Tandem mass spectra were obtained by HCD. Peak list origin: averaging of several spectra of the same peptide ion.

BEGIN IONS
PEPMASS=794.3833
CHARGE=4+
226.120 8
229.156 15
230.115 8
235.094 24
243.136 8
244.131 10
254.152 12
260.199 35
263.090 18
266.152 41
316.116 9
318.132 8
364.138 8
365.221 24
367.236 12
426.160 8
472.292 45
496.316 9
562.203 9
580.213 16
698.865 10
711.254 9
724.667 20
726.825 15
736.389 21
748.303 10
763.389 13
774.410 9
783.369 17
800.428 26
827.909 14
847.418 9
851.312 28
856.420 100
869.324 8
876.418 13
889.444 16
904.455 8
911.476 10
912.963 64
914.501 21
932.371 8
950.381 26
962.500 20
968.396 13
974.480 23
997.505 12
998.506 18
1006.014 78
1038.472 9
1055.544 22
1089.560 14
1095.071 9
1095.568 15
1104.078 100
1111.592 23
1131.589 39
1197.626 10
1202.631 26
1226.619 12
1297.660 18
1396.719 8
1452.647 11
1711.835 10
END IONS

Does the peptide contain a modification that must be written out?
The answer is no.

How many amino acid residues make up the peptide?
29 residues in total.

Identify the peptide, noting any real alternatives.
MMTTDMASVPVSVIGEEVADLSHRENDIK
ID confidence: firm

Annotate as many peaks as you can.
y2 at 260.199; y6 at 774.410; y7 at 911.476; y8 at 998.506; y9 at 1111.592; y10 at 1226.619; y11 at 1297.660; y12 at 1396.719; y12++ at 698.865; y13++ at 763.389; y14++ at 827.909; y15 at 1711.835; y15++ at 856.420; y16++ at 912.963; y17++ at 962.500; y18++ at 1006.014; y19++ at 1055.544; y20++ at 1104.078; y20+++ at 736.389; b2 at 263.090; b3 at 364.138; b5 at 580.213; b6 at 711.254; b8 at 869.324; b9 at 968.396; y15-H2O++ at 847.418; y16-NH3++ at 904.455; y18-NH3++ at 997.505; y20-H2O++ at 1095.071; y20-NH3++ at 1095.568; b5-H2O at 562.203; b8-H2O at 851.312; b9-H2O at 950.381; a2 at 235.094; int. GEE at 316.116; int. TTD at 318.132; int. PVSVI at 496.316